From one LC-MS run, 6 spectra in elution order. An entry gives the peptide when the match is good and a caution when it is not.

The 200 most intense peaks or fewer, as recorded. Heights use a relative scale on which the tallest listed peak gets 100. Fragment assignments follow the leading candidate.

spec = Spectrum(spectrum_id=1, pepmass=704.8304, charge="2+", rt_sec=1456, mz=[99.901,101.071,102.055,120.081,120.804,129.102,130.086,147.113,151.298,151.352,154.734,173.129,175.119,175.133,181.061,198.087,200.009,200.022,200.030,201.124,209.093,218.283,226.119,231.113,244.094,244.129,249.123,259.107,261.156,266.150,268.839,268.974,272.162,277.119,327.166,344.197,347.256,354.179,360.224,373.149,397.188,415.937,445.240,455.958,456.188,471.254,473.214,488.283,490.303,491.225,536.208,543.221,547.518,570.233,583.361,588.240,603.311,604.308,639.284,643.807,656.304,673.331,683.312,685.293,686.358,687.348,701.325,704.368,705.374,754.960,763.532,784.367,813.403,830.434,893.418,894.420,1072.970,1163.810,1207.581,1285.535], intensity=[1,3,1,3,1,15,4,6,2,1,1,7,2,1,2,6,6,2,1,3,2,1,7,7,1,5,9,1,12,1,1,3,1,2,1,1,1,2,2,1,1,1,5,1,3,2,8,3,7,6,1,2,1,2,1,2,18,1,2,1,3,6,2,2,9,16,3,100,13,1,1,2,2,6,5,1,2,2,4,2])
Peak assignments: -
Call: unknown
Measured neutral mass: 1407.646 Da

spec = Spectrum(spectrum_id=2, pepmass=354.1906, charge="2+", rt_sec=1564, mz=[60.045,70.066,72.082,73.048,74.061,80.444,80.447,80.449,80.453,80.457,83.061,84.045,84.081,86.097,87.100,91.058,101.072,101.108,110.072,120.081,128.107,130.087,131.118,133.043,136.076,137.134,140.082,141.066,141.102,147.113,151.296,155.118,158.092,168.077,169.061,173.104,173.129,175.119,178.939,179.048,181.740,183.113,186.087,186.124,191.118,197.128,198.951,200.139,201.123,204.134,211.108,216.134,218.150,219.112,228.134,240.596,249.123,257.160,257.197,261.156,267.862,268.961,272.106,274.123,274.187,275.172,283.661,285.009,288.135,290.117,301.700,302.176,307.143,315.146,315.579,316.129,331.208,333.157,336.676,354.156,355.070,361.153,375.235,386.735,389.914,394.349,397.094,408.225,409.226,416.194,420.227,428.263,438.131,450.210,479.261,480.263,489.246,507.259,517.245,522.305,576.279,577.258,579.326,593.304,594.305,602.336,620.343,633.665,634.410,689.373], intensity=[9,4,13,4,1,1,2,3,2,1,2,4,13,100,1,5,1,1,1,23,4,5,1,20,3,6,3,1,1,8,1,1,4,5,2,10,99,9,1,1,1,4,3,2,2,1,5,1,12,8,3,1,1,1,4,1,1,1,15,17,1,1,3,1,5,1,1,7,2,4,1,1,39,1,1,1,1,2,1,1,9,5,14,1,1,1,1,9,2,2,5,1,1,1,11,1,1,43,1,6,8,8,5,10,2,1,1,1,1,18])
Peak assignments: 147.113: y1 +K, 218.150: y2 +A, 275.172: y3 +G, 507.259: y5 +MT, 620.343: y6 +L, 201.123: b2 +SL, 130.087: y1-NH3, 200.139: y2-H2O, 257.160: y3-H2O, 489.246: y5-H2O, 602.336: y6-H2O, 183.113: b2-H2O, 60.045: a1, 173.129: a2, 272.106: int(MTG-H2O), 290.117: int(MTG), 361.153: int(MTGA), 74.061: T immonium, 84.081: K-NH3 immonium, 86.097: L/I immonium, 101.108: K immonium, 87.100: L/I immonium isotope
Call: SLMTGAK, 30%
Measured neutral mass: 706.367 Da
Further peaks fit a co-eluting peptide: INAFGGK (2+), giving 204.134: y2, 228.134: b2, 261.156: y3, 408.225: y4, 479.261: y5, 593.304: y6

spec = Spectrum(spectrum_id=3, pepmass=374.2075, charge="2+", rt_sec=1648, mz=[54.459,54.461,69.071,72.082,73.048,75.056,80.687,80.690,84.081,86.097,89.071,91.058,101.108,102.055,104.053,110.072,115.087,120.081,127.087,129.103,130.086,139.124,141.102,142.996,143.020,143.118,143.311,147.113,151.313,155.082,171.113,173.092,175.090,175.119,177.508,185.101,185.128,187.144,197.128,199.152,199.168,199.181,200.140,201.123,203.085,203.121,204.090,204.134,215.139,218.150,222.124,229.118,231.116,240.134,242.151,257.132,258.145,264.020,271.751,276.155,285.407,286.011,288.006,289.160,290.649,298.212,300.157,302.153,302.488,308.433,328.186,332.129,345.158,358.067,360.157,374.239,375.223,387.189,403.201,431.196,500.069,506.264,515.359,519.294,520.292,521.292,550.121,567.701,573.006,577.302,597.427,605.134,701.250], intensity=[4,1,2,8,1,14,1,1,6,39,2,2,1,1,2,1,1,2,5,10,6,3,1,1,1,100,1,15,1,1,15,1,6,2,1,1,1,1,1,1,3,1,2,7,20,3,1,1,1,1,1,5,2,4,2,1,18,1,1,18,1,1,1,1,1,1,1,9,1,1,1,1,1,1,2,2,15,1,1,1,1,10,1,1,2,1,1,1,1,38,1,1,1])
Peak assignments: 147.113: y1 +K, 276.155: y2 +E, 506.264: y4 +MV, 577.302: y5 +A, 171.113: b2 +GI, 242.151: b3 +A, 129.103: y1-H2O, 130.086: y1-NH3, 258.145: y2-H2O, 143.118: a2, 175.090: int(AM-CO), 185.128: int(IA), 201.123: int(VE-CO), 203.085: int(AM), 203.121: int(MV-CO), 229.118: int(VE), 231.116: int(MV), 302.153: int(AMV), 360.157: int(MVE), 431.196: int(AMVE), 72.082: V immonium, 84.081: K-NH3 immonium, 86.097: L/I immonium, 101.108: K immonium, 102.055: E immonium, 104.053: M immonium, 204.090: int(AM) isotope
Call: GIAMVEK, 40%
Measured neutral mass: 746.400 Da

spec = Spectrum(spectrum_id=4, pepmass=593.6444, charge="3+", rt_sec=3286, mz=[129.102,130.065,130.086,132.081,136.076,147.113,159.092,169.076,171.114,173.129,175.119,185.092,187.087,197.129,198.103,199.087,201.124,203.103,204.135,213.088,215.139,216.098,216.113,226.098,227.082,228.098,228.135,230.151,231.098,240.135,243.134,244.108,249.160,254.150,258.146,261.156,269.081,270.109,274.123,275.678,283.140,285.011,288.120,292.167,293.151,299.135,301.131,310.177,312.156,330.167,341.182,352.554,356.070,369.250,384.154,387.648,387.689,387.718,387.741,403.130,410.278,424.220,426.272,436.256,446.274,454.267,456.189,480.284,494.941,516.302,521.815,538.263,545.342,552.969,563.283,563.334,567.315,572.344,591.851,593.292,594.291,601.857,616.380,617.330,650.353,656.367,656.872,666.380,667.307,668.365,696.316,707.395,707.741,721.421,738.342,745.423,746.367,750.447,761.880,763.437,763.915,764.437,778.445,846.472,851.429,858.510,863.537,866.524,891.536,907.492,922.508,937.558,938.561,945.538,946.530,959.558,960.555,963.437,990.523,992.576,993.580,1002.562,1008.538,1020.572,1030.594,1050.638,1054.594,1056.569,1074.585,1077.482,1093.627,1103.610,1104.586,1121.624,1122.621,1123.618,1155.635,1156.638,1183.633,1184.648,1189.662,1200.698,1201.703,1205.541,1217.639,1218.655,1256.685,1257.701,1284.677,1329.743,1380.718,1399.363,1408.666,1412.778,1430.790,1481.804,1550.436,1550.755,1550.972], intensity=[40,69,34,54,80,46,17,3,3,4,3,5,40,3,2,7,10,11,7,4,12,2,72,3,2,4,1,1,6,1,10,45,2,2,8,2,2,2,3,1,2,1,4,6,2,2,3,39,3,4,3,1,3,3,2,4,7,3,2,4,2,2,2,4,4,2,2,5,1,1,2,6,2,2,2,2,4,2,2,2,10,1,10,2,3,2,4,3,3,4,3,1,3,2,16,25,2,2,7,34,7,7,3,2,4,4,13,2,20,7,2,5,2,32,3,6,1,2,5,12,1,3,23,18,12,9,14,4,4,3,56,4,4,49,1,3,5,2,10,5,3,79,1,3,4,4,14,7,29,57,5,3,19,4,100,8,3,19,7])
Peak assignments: -
Call: no confident match
Measured neutral mass: 1777.911 Da
Seems to contain ions of: LAAYYGAGYLAENYGGK (3+), giving 147.113: y1, 204.135: y2, 261.156: y3, 424.220: y4, 538.263: y5, 667.307: y6, 738.342: y7, 851.429: y8

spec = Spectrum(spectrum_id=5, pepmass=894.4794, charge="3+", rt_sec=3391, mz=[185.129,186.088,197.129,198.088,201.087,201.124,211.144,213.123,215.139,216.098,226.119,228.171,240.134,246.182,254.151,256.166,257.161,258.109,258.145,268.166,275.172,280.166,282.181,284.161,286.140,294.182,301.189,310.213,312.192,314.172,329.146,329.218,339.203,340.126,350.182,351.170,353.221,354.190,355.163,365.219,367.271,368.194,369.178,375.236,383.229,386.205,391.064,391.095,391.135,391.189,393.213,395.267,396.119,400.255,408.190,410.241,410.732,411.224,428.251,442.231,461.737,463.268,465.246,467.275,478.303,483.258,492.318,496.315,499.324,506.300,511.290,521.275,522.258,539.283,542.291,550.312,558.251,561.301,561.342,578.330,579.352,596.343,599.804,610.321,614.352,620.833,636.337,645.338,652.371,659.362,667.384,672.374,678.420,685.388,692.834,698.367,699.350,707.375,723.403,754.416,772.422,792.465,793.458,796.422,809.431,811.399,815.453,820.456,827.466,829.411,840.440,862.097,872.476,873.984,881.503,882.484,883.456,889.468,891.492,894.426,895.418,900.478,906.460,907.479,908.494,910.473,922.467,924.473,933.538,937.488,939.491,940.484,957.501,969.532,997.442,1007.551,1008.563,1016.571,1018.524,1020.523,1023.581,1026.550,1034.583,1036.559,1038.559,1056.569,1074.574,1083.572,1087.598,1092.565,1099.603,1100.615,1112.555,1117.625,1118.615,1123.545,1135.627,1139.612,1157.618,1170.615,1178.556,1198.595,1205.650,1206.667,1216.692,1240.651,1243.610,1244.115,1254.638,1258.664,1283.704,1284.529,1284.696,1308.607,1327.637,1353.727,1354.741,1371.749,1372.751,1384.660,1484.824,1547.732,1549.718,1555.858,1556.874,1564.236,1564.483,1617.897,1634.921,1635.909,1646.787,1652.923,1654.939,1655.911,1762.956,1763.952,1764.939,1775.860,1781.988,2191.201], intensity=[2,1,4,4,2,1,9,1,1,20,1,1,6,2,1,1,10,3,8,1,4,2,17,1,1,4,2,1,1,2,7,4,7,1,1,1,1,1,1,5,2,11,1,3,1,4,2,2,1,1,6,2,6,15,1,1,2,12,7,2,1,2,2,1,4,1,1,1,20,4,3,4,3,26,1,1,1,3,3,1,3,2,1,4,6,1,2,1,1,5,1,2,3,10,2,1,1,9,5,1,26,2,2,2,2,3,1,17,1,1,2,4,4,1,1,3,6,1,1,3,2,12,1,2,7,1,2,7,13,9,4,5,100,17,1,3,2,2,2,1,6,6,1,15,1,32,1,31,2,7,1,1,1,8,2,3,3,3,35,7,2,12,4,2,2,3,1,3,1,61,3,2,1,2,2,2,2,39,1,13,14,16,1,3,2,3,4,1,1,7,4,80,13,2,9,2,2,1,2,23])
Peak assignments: -
Call: not identified
Measured neutral mass: 2680.416 Da

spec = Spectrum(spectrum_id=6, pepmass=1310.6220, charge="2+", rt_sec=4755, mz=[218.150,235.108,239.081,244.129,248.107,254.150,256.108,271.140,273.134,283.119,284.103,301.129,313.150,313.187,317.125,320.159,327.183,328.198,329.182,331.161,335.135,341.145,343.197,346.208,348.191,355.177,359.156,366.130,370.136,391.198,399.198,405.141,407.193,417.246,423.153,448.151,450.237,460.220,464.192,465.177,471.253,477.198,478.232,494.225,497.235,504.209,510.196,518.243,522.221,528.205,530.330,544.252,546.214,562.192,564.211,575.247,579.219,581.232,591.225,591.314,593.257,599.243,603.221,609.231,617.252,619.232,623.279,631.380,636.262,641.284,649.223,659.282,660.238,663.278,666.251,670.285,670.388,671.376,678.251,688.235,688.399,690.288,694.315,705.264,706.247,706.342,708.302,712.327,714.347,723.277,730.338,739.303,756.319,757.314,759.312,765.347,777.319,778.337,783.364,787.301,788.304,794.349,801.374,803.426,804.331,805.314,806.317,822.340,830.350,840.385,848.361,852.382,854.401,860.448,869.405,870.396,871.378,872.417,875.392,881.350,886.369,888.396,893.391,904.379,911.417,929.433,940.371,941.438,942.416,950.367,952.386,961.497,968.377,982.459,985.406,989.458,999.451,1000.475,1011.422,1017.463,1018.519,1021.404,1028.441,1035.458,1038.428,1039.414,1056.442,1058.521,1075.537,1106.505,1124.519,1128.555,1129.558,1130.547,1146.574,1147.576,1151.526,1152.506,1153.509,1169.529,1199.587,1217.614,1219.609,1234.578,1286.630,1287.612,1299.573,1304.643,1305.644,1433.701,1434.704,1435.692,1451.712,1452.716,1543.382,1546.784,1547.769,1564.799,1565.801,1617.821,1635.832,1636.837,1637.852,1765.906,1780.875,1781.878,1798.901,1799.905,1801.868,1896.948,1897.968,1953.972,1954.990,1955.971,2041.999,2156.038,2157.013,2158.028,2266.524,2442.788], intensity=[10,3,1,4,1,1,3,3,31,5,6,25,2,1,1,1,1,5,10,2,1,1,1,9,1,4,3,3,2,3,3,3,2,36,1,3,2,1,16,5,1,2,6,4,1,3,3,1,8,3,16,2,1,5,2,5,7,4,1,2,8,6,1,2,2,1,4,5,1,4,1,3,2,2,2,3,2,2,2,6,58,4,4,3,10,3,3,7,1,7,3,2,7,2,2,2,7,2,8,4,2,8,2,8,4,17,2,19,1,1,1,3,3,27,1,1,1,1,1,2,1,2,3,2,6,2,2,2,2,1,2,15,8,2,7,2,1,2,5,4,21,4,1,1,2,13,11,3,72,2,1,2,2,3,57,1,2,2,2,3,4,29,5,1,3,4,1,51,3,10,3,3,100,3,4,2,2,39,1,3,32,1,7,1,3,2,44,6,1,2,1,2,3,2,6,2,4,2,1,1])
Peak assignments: -
Call: unidentified
Measured neutral mass: 2619.229 Da

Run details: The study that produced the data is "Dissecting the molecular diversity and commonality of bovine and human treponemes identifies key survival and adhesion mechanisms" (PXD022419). Sample conditions: organism: Treponema phagedenis; material: cell pellet. The proteins had been digested by trypsin. The measurements were made on Q Exactive.